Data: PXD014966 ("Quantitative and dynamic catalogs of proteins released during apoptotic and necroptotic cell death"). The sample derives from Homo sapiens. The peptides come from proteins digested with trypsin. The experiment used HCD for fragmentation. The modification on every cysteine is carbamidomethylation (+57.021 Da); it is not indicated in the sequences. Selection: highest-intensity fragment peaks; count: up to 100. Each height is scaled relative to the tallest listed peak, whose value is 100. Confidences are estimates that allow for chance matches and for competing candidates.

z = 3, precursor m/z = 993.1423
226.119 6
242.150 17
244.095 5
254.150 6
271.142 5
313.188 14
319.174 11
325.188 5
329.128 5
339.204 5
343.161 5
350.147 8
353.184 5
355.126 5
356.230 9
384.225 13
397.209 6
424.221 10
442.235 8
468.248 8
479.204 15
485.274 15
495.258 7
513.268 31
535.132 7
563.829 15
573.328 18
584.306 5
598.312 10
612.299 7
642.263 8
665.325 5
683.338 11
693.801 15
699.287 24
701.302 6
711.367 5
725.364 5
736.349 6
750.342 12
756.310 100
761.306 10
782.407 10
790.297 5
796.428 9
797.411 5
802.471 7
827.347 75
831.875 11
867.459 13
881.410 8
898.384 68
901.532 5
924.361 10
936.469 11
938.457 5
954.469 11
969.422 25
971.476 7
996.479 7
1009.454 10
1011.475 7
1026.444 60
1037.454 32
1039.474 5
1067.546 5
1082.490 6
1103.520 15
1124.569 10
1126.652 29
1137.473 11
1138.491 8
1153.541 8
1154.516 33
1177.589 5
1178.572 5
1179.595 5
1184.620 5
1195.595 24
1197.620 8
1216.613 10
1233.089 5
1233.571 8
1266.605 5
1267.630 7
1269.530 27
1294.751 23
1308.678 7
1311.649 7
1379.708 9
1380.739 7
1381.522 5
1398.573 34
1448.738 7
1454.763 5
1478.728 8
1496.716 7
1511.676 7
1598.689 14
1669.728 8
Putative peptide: GLAAAEPTANGGLALASIEDQGAAAGGYCGSR selected as M+1
Confidence: strong, 90%
Lower-ranked matches: nothing close
Modified residues: only the fixed ones
Theoretical neutral mass: 2975.4043 Da
Share of listed intensity explained: 50%
Measured neutral mass: 2976.405 Da (M+1 peak)
Order not shown by the fragments: G1-A3, P7-T8, N10-L15, S17-I18, D20-Q21, G30-R32
Fragment annotation: 242.150 [b3] | 244.095 [int. DQ] | 271.142 [int. GAAA] | 313.188 [b4] | 319.174 [y3] | 343.161 [int. AAAE] | 350.147 [y6++] | 356.230 [a5] | 384.225 [b5] | 479.204 [y4] | 485.274 [a6] | 495.258 [b6-H2O] | 513.268 [b6] | 642.263 [y5] | 699.287 [y6] | 711.367 [b8] | 756.310 [y7] | 782.407 [b9] | 827.347 [y8] | 898.384 [y9] | 969.422 [y10] | 1026.444 [y11] | 1137.473 [y12-NH3] | 1177.589 [b14-NH3] | 1269.530 [y13] | 1398.573 [y14] | 1448.738 [b17-NH3] | 1598.689 [y16] | 1669.728 [y17]